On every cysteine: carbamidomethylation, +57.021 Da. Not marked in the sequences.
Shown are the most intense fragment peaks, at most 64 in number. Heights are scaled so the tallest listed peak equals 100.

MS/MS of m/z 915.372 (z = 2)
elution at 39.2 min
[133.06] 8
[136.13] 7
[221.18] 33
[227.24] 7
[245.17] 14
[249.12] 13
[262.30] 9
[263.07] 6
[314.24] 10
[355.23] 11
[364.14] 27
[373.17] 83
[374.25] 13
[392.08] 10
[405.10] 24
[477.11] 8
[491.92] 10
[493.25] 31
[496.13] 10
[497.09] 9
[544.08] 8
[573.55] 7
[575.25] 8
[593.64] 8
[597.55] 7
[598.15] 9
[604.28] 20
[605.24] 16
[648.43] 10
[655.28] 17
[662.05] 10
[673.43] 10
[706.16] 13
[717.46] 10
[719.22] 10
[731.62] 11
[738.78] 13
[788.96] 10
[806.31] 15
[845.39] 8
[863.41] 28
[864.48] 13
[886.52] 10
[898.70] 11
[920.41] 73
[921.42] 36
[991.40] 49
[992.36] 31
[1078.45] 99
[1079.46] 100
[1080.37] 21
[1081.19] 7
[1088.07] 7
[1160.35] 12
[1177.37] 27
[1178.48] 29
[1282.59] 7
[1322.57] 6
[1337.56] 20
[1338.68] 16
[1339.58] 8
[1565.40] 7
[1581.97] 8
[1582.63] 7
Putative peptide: TFDECVSAGGSDCAPEK
Estimated probability: 99%
PTMs: only the fixed ones | Formula: C73H112N20O31S2 | Share of listed intensity explained: 56% | Cleavages seen: 12 of 16 | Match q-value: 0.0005 | Protein match: Heparan sulfate 2-O-sulfotransferase 1 (hs2st1a, A1L1P8) | Location: 195-211 | Protein's organism: Danio rerio | Precursor neutral mass: 1828.729 Da | Order not shown by the fragments: T1-F2, C13-A14, P15-K17
Explained peaks: a(2) 221.18; b(2) 249.12; y(3)-H2O 355.23; b(3) 364.14; y(3) 373.17; y(3) M+1 374.25; b(4) 493.25; y(10)²⁺ 496.13; y(5) 604.28; y(6) 719.22; y(7) 806.31; y(8)-H2O 845.39; y(8) 863.41; y(8) M+1 864.48; y(9) 920.41; y(9) M+1 921.42; y(10) 991.40; y(10) M+1 992.36; y(11) 1078.45; y(12) 1177.37; y(13) 1337.56; y(13) M+1 1338.68

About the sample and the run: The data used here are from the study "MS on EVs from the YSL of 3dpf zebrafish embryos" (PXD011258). The material is from Danio rerio. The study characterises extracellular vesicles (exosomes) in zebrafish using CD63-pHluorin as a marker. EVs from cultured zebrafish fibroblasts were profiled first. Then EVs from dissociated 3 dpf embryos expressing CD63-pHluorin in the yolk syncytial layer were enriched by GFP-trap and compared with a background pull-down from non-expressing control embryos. Recorded for this sample: material: extracellular vesicles. The protein sample was treated with trypsin for digestion. Fragmentation was carried out by HCD, with LTQ Orbitrap as the instrument. Fragment tolerance: 0.5 m/z.